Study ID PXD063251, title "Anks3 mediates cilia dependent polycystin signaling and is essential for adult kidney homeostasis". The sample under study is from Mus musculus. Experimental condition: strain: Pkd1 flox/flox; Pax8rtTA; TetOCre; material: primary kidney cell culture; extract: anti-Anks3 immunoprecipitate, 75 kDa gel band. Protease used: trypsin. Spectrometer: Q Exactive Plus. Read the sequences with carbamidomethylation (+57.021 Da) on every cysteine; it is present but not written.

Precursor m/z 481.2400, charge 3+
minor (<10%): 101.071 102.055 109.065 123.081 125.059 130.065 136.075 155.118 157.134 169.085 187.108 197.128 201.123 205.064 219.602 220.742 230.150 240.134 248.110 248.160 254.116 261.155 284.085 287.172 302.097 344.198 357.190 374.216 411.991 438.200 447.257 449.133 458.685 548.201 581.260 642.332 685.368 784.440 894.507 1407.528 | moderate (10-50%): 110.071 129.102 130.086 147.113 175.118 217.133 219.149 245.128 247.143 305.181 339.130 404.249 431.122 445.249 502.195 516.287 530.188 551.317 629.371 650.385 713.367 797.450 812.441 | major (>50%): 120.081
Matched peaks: {"imm F": 120.081, "b4-H2O": 431.122, "y5": 551.317, "y3": 305.181, "y4": 404.249, "y1-H2O": 129.102, "y6": 650.385, "b5-H2O": 530.188, "FV-CO internal": 219.149, "y1": 147.113, "FV internal": 247.143, "y7": 797.450, "y1-NH3": 130.086, "PF internal": 245.128, "PF-CO internal": 217.133, "b5": 548.201, "b4": 449.133, "b3": 302.097, "y2": 248.160, "y8": 894.507, "y3-H2O": 287.172, "GM[+15.9949] internal": 205.064, "VP internal": 197.128, "b3-H2O": 284.085, "VPF internal": 344.198, "y2-H2O": 230.150, "a1": 102.055}
Interpretation: EDGM[+15.9949]VPFVFVGTK
Confidence in the match: 99%
Modifications: oxidation on M4 | Monoisotopic mass: 1440.6959 Da | Precursor mass error: +1.6 ppm | Matched intensity: 65% | Bond coverage: 10 of 12 | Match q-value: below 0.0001 | Source protein: RNA-binding protein FXR1 (Fxr1, Q61584)